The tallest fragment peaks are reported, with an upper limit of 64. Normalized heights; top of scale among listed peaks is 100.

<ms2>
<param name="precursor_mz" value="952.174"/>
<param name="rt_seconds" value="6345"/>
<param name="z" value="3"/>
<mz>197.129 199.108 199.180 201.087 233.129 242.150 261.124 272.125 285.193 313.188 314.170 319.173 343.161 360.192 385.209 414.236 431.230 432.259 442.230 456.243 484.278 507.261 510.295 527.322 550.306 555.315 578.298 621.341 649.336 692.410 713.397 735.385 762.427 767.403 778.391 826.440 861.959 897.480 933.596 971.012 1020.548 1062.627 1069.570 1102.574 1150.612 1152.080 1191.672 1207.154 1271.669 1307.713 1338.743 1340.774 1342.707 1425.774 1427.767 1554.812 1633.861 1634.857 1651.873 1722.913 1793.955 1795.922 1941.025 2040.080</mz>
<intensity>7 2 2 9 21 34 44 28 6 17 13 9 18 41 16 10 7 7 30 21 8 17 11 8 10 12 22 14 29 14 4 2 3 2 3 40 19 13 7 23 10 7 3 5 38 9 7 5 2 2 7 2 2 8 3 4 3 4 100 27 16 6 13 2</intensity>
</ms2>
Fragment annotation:
m/z 319.173: y3 +SGR
m/z 432.259: y4 +L
m/z 692.410: y6 +FL
m/z 933.596: y8 +LK
m/z 1062.627: y9 +E
m/z 1191.672: y10 +E
m/z 1338.743: y11 +F
m/z 1425.774: y12 +S
m/z 713.397: y12²⁺
m/z 1554.812: y13 +E
m/z 1651.873: y14 +P
m/z 826.440: y14²⁺
m/z 1722.913: y15 +A
m/z 861.959: y15²⁺
m/z 1793.955: y16 +A
m/z 897.480: y16²⁺
m/z 1941.025: y17 +F
m/z 971.012: y17²⁺
m/z 2040.080: y18 +V
m/z 1020.548: y18²⁺
m/z 1150.612: y20²⁺ +PY
m/z 1207.154: y21²⁺ +L
m/z 1271.669: y22²⁺ +E
m/z 1342.707: y24²⁺ +AA
m/z 242.150: b3 +AVA
m/z 313.188: b4 +A
m/z 442.230: b5 +E
m/z 555.315: b6 +L
m/z 1633.861: y14-H2O
m/z 1634.857: y14-NH3
m/z 285.193: a4
m/z 414.236: a5
m/z 527.322: a6
m/z 1427.767: prec²⁺
m/z 201.087: AE internal
m/z 233.129: PY-CO internal
m/z 261.124: PY internal
m/z 272.125: AAE internal
m/z 314.170: AEL internal
m/z 360.192: PYV internal
m/z 385.209: AAEL internal
m/z 507.261: PYVF internal
m/z 578.298: PYVFA internal
m/z 649.336: PYVFAA internal
Best hit: AVAAELPYVFAAPESFEELKFLLSGR - 99%
Modified residues: none; Formula: C135H204N30O38; Monoisotopic mass: 2853.4953 Da; Bonds covered: 19 of 25; From protein: Nucleolar protein 14 (Nop14, Q8R3N1); Location: 420-445; Taxon: Mus musculus

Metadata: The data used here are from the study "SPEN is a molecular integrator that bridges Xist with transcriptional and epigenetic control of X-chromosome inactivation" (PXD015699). Derived from Mus musculus. The peptides come from proteins digested with trypsin. The mass spectrometer used was Q Exactive HF-X, with HCD as the fragmentation method.